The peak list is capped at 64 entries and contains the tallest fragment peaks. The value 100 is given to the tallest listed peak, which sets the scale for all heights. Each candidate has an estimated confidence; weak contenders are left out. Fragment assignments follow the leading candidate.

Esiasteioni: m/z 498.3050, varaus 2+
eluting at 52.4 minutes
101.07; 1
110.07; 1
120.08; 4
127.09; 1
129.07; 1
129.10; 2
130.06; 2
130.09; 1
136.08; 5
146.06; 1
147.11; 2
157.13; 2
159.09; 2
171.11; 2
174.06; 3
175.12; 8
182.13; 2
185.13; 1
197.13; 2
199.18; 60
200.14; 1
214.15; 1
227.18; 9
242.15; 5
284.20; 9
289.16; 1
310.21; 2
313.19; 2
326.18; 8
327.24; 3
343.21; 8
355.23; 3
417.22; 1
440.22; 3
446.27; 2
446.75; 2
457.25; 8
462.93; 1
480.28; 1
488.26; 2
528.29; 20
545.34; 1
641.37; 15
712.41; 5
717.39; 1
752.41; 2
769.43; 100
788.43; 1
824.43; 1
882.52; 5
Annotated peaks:
y1 +R: 175.12
y3 +PA: 343.21
y4 +N: 457.25
y5 +A: 528.29
y6 +L: 641.37
y7 +A: 712.41
y8 +G: 769.43
y9 +I: 882.52
b2 +LI: 227.18
b3 +G: 284.20
b4 +A: 355.23
y3-NH3: 326.18
y4-NH3: 440.22
y8-NH3: 752.41
a2: 199.18
a4: 327.24
internal GA-CO: 101.07
internal GA: 129.07
internal AL-CO: 157.13
internal IG: 171.11
internal AL: 185.13
internal IGA: 242.15
internal GALA: 313.19
ID: LIGALANPAR (high, 99%)
Formula: C44H78N14O12
Calculated mass: 994.5924 Da
Precursor mass error: +3.1 ppm
Share of listed intensity explained: 86%
Cleavages seen: 8 of 9
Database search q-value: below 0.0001
Neutral mass: 994.595 Da

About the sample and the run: The study asks how loss of mitochondrial tRNA and ribosomal protein genes has reshaped the mitochondrial translation machinery, by comparing proteomes of purified mitochondria, purified chloroplasts and total leaf tissue across flowering plants with different mitochondrial gene content. Two biological replicates were taken per species and sample type. This subset holds the Arabidopsis thaliana purified chloroplast replicates. Sample conditions: organism: Arabidopsis thaliana; strain: Col-0; material: purified chloroplasts from rosette leaves; time: about 9 weeks after sowing; medium: potting mix, short day (10 h light); extract: PreOmics iST lysis, S-trap tryptic digest. Protein cleavage by trypsin. Peptides were fragmented with HCD and the spectra were recorded on Q Exactive HF.